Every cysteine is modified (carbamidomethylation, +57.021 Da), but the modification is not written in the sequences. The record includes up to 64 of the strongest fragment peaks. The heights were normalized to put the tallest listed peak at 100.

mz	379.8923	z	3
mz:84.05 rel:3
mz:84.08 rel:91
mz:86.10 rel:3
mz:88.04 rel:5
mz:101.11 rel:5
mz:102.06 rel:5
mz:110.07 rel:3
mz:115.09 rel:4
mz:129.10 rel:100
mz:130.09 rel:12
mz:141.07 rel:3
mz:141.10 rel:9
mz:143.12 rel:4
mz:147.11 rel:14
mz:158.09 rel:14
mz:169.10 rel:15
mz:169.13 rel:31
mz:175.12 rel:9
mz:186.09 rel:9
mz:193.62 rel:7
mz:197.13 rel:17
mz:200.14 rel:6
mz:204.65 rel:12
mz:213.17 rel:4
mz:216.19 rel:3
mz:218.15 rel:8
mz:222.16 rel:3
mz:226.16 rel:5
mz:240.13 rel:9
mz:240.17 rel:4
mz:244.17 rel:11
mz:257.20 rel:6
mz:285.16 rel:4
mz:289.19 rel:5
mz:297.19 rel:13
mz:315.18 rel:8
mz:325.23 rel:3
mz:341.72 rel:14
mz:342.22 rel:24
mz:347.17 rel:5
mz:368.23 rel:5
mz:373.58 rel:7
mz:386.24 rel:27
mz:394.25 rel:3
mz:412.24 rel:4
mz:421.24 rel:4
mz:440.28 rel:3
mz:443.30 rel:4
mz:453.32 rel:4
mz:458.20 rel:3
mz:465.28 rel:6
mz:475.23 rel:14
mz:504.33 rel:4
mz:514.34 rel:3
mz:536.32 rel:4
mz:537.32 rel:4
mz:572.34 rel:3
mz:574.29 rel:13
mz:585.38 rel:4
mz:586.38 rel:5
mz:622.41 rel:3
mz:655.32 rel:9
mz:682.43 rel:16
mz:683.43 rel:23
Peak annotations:
- E-H2O immonium, 84.05
- K-NH3 immonium, 84.08
- a1, 101.11
- E immonium, 102.06
- y1-H2O, 129.10
- y1-NH3, 130.09
- y1, 147.11
- b2, 226.16
- y2, 244.17
- b3, 297.19
- b4, 394.25
- y8-H2O²⁺, 412.24
- y8²⁺, 421.24
- y4, 443.30
- b5, 465.28
- y5, 572.34
Proposed sequence: KPAPATEAKPK
Confidence: 90%
PTMs: none | Theoretical neutral mass: 1136.6554 Da | Share of listed intensity explained: 42% | Backbone bonds with an ion: 8 of 10 | Observed mass: 1136.655 Da
Apparently also in the isolation window: KKPVPAKPAAK, 3+, precursor 378.92. Ions: y2 218.15, b2 257.20, y3 289.19, y4 386.24, b4 453.32, y5 514.34, y6 585.38, y7 682.43

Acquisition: Sample source (organism): Ectocarpus siliculosus. Experimental condition: strain: Ec32; material: histones from isolated nuclei; extract: acid-extracted histones, SDS-PAGE gel band, protease digest. The peptides result from digestion with trypsin. Mass spectrometer: Q Exactive HF-X. Fragmentation method: HCD.